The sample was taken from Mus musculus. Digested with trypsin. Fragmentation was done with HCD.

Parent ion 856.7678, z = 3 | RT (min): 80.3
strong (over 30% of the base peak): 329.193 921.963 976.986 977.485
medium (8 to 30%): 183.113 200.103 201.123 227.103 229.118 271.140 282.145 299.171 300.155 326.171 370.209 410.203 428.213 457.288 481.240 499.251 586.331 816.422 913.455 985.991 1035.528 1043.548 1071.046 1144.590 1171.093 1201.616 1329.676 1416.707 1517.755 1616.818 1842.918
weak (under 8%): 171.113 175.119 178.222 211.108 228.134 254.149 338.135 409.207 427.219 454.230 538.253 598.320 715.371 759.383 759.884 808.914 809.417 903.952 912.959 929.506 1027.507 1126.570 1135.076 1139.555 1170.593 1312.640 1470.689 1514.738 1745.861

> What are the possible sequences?
EVAQAVQPEVTSQGTNITEEKPGR
Chance of being right: 99%

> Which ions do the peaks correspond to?
y17²⁺: 921.96
y18-NH3²⁺: 977.49
y3: 329.19
y18-H2O²⁺: 976.99
y11: 1201.62
y14: 1517.76
a2: 201.12
internal AQ: 200.10
y7: 816.42
y13: 1416.71
b5-H2O: 481.24
internal VAQ: 299.17
y17: 1842.92
b4-H2O: 410.20
b2: 229.12
internal AQA: 271.14
y4: 457.29
b5: 499.25
internal PE: 227.10
internal PEV: 326.17
b3-H2O: 282.15
y20²⁺: 1071.05
y17-NH3²⁺: 913.46
y19²⁺: 1035.53
y18²⁺: 985.99
y12: 1329.68
y5: 586.33
internal VAQA: 370.21
b3: 300.16
y9: 1043.55
y22²⁺ M+1: 1171.09
b4: 428.21
y10: 1144.59
y15: 1616.82
b6: 598.32
y15²⁺ M+1: 809.42
y14²⁺ M+1: 759.88
y6: 715.37
y15²⁺: 808.91
y14²⁺: 759.38
b2-H2O: 211.11
y8: 929.51
internal PEVT: 427.22
y22²⁺: 1170.59
internal VQ: 228.13
internal VA: 171.11
y17-H2O²⁺: 912.96
y12-NH3: 1312.64
y21²⁺: 1135.08
internal VQPE: 454.23
y16: 1745.86
y1: 175.12